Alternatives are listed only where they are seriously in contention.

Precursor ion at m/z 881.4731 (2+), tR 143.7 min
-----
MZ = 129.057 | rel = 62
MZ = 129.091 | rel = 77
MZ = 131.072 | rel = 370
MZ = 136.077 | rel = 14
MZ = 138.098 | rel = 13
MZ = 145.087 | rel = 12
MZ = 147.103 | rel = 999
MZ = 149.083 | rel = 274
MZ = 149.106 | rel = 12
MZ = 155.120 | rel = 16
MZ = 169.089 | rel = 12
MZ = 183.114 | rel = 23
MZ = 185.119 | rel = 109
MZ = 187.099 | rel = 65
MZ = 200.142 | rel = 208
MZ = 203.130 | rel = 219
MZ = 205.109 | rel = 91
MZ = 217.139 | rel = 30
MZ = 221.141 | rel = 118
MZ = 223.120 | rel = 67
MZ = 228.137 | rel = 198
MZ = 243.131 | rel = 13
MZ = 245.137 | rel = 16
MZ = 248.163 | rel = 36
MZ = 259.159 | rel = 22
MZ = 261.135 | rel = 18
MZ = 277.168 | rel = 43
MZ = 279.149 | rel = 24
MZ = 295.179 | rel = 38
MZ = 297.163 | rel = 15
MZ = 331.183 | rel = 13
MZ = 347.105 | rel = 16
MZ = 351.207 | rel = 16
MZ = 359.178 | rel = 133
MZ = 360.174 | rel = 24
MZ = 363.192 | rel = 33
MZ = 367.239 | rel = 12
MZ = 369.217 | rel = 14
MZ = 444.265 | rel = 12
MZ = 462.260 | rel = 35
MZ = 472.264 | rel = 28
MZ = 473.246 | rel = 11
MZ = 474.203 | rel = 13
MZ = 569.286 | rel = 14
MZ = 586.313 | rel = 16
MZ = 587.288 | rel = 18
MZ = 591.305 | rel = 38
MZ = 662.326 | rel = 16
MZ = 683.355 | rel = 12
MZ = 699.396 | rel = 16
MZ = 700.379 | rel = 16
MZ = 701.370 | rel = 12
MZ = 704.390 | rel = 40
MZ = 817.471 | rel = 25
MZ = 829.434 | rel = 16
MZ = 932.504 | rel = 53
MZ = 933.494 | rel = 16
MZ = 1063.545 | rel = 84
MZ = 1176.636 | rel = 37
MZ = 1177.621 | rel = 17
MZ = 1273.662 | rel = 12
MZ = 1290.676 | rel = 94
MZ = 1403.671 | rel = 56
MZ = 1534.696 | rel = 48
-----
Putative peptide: NIMINLMDILEVDTK - 99%
Monoisotopic mass: 1760.9052 Da
Precursor error: +15.0 ppm
Explained intensity: 26%
Protein match: Delta(24)-sterol reductase (DHCR24, Q15392)
Protein positions: 113-127
Protein's organism: Homo sapiens
Neutral mass: 1760.932 Da
Labelled peaks: {"y2": 248.163, "y3": 363.192, "y4": 462.260, "y5": 591.305, "y6": 704.390, "y7": 817.471, "y8": 932.504, "y9": 1063.545, "y10": 1176.636, "y11": 1290.676, "b2": 228.137, "b3": 359.178, "b4": 472.264, "b5": 586.313, "b6": 699.396, "b5-NH3": 569.286, "a2": 200.142, "a3": 331.183, "int. LMDI": 473.246}

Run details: Sample from Homo sapiens. Recorded for this sample: strain: HK-2; material: cells. The protein sample was treated with trypsin for digestion. Acquisition details: instrument Q Exactive, fragmentation HCD.